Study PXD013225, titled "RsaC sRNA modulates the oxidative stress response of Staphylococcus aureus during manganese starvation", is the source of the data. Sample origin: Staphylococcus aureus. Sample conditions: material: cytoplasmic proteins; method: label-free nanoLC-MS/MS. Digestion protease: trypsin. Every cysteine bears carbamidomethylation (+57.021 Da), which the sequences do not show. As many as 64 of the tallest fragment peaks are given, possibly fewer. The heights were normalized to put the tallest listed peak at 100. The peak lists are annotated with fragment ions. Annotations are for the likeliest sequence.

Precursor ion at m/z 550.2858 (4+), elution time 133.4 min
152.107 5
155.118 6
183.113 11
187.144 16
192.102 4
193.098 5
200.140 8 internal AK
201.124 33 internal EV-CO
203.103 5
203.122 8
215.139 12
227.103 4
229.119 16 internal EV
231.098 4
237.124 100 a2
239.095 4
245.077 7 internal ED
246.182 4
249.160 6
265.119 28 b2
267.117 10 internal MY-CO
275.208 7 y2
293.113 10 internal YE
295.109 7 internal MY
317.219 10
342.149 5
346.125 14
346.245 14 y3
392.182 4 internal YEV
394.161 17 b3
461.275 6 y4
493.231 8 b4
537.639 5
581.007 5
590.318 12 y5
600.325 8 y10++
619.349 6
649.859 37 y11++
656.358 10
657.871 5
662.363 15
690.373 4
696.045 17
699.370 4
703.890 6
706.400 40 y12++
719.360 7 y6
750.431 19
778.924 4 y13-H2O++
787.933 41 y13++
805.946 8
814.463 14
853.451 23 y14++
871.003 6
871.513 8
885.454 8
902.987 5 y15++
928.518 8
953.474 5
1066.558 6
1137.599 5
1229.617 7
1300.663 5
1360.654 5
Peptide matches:
- TYEVMYIVRPNIEEDAKK, 99%
Chemical formula: C98H156N24O31S
Calculated monoisotopic mass: 2197.1089 Da
Precursor error: +2.4 ppm
Cleavages seen: 12 of 17
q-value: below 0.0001
From protein: Small ribosomal subunit protein bS6 (rpsF, P66595)
Location: 3-20
Taxon: Staphylococcus aureus
Neutral mass: 2197.114 Da
Order not shown by the fragments: T1-Y2, R9-I12